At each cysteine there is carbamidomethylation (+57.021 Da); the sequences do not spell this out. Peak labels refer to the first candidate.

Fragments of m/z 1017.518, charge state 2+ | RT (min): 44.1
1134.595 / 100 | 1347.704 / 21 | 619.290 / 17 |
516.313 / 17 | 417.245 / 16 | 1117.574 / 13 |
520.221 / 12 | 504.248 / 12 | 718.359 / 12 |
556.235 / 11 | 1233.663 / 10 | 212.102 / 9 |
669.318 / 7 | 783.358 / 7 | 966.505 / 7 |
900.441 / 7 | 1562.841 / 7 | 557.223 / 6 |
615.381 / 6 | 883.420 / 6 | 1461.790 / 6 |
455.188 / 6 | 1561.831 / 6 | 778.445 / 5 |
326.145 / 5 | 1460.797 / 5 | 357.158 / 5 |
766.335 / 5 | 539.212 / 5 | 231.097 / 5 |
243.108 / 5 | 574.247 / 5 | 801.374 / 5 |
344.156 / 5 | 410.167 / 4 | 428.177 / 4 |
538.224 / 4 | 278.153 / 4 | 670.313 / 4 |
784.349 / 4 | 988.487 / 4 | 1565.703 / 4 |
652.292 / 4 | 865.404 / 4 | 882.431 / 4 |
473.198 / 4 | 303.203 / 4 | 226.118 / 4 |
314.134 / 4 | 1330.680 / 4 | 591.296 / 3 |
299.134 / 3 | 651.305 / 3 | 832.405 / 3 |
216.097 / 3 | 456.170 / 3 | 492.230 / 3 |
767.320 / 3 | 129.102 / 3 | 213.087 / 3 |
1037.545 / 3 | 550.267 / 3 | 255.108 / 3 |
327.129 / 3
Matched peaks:
y3 +GVK	303.203
y4 +N	417.245
y5 +V	516.313
y6 +V	615.381
y7 +Y	778.445
y9 +GM	966.505
y10 +A	1037.545
y11 +P	1134.595
y12 +V	1233.663
y13 +N	1347.704
y14 +I	1460.797
y15 +T	1561.831
b3 +AGN	243.108
b4 +T	344.156
b5 +E	473.198
b6 +T	574.247
b8 +IN	801.374
b9 +V	900.441
y1-H2O	129.102
y11-NH3	1117.574
y13-NH3	1330.680
b4-H2O	326.145
b4-NH3	327.129
b5-H2O	455.188
b5-NH3	456.170
b6-H2O	556.235
b6-NH3	557.223
b7-H2O	669.318
b8-H2O	783.358
b8-NH3	784.349
b9-H2O	882.431
b9-NH3	883.420
internal TE-H2O	213.087
internal NT	216.097
internal PAG	226.118
internal TE	231.097
internal PAGM	357.158
internal PAGMY	520.221
internal PAGMYV	619.290
y14 isotope	1461.790
y15 isotope	1562.841
Candidate peptides: {"AGNTETINVPAGMYVVNGVK": "99%"}
Modifications: none
Calculated mass: 2033.0252 Da
Explained intensity: 77%
Backbone bonds with an ion: 14 of 19
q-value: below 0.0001
Observed mass: 2033.021 Da
Residues whose order the peaks leave open: A1-N3, G12-M13, G18-K20

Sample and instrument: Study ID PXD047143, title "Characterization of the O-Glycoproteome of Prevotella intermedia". Biological source: Prevotella intermedia ATCC 25611 = DSM 20706. Conditions of this sample: strain: ATCC 25611. Protease used: trypsin. The experiment used Orbitrap Fusion Lumos as its mass spectrometer.